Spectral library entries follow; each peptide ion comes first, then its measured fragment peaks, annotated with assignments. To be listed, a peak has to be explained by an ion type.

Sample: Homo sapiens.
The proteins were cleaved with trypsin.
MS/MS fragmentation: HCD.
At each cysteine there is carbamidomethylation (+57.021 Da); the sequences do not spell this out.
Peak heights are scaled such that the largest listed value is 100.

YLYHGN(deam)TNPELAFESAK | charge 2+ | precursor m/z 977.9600
110.072 100 immonium H
129.103 57 y1-H2O
136.076 73 immonium Y
147.113 28 y1
218.150 21 y2
249.161 70 a2
277.155 61 b2
301.131 18 internal-YH
305.182 48 y3
358.154 13 internal-YHG
434.226 20 y4
549.284 19 a4
577.277 26 b4
581.295 50 y5
652.326 17 y6
749.324 57 b6
758.359 84 y14 2+
839.886 26 y15 2+
964.421 23 b8
991.506 24 y9
1206.603 19 y11
1321.644 21 y12
1378.640 79 y13
Conf.: 0.90

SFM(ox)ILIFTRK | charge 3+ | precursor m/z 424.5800
120.081 100 immonium F
129.102 30 y1-H2O
130.087 13 y1-NH3
147.113 17 y1
199.180 15 internal-IL-CO
207.113 93 a2
227.175 9 internal-IL
233.131 35 internal-M(ox)I-CO
235.108 9 b2
261.125 13 internal-M(ox)I
276.167 13 y4 2+
295.111 9 internal-FM(ox)
374.209 12 internal-M(ox)IL
382.144 24 b3
404.262 20 y3
408.196 3 internal-FM(ox)I
495.226 4 b4
551.330 66 y4
664.412 49 y5
777.499 28 y6
890.582 8 y7
Conf.: 0.99

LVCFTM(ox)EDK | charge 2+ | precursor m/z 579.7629
120.081 9 immonium F
129.102 10 y1-H2O
130.087 6 y1-NH3
133.043 21 immonium C(cam)
147.113 10 y1
185.165 100 a2
213.160 25 b2
260.106 3 internal-VC
262.141 8 y2
280.112 13 internal-CF-CO
308.106 6 internal-CF
373.187 6 b3
391.185 3 y3
409.153 3 internal-CFT
441.689 3 y7-CH4SO 2+
464.679 7 y7-H2O 2+
473.686 12 y7 2+
538.220 8 y4
575.265 10 y5-CH4SO
639.266 22 y5
722.336 12 y6-CH4SO
768.337 3 b6
786.332 21 y6
882.367 44 y7-CH4SO
929.341 4 y7-NH3
946.365 57 y7
981.429 4 y8-CH4SO
1045.428 7 y8
Conf.: 0.99